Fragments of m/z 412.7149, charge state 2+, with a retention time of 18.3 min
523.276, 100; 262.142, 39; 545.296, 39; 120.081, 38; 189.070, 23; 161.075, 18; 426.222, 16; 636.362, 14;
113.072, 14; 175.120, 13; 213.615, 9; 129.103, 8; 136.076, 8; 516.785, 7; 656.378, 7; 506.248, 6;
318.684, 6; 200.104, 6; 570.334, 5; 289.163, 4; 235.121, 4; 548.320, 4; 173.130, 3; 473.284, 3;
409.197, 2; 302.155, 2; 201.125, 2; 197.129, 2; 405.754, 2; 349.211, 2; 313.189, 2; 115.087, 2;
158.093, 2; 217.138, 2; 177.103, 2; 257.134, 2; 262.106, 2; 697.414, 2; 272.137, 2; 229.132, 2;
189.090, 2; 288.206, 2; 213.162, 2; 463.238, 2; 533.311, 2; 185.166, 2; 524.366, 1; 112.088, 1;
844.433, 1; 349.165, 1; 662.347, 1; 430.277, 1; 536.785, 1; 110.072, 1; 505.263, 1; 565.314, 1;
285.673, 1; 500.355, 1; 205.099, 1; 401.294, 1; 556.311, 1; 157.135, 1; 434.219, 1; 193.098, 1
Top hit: GMLPHNR (99%)
Error: +3.6 ppm; Explained intensity: 56%; Backbone bonds with an ion: 5 of 6; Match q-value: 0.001; Observed mass: 823.415 Da; Termini: one end was not made by the enzyme; Order not fixed by the main ion series: G1-M2
Interpreted peaks: 110.072 (imm. H), 112.088 (imm. R-NH3), 158.093 (y(1)-NH3), 161.075 (a(2)), 175.120 (y(1)), 189.070 (b(2)), 235.121 (int PH), 262.142 (y(4) 2+), 272.137 (y(2)-NH3), 289.163 (y(2)), 302.155 (b(3)), 318.684 (y(5) 2+), 349.165 (int PHN), 409.197 (y(3)-NH3), 426.222 (y(3)), 505.263 (y(4)-H2O), 506.248 (y(4)-NH3), 523.276 (y(4)), 636.362 (y(5))

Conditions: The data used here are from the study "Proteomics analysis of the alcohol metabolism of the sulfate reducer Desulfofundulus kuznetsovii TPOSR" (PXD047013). Species sampled: Desulfofundulus sp. TPOSR. Sample details: strain: TPOSR (DSM 110707); genome: GCF_011393055.1; material: cells; treatment: lactate (20 mM) as electron donor; time: mid-exponential phase. Peptides were generated by digestion with trypsin. Instrument: Orbitrap Exploris 480, HCD.